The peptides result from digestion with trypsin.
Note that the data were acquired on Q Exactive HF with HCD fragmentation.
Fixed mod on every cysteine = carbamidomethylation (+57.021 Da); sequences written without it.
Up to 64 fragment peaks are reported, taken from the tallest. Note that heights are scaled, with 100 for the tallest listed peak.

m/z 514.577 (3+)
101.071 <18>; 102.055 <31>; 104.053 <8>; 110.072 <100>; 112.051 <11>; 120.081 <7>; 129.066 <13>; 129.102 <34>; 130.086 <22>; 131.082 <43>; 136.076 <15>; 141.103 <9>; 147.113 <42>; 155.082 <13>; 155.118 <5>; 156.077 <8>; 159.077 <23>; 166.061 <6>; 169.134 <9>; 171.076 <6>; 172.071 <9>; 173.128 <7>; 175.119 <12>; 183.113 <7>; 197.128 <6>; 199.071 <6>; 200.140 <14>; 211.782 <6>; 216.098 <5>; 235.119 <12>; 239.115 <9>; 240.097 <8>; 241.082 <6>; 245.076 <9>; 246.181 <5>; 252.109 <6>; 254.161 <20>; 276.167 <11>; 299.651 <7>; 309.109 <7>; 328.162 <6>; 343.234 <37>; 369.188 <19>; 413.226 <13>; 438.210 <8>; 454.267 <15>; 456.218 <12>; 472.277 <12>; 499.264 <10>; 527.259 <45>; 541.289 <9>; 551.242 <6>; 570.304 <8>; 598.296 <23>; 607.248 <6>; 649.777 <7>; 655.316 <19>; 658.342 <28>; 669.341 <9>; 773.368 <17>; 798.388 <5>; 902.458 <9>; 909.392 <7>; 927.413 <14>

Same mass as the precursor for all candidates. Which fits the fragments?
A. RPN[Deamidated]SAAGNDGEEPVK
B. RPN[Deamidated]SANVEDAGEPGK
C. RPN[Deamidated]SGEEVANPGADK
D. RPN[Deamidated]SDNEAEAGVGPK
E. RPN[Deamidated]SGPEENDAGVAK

A = RPN[Deamidated]SAAGNDGEEPVK. Matched ions (b and y): 14 for A, 5 for B, 4 for C, 5 for D and 4 for E.

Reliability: near certain
Interpreted peaks: immonium E at 102.055; y1-H2O at 129.102; y1-NH3 at 130.086; y1 at 147.113; y2 at 246.181; b2 at 254.161; b6²⁺ at 299.651; b7²⁺ at 328.162; y3 at 343.234; b3 at 369.188; b4-H2O at 438.210; y4-H2O at 454.267; b4 at 456.218; y4 at 472.277; a5 at 499.264; b5 at 527.259; b6 at 598.296; b7 at 655.316; y6 at 658.342; y7 at 773.368; y9-NH3 at 927.413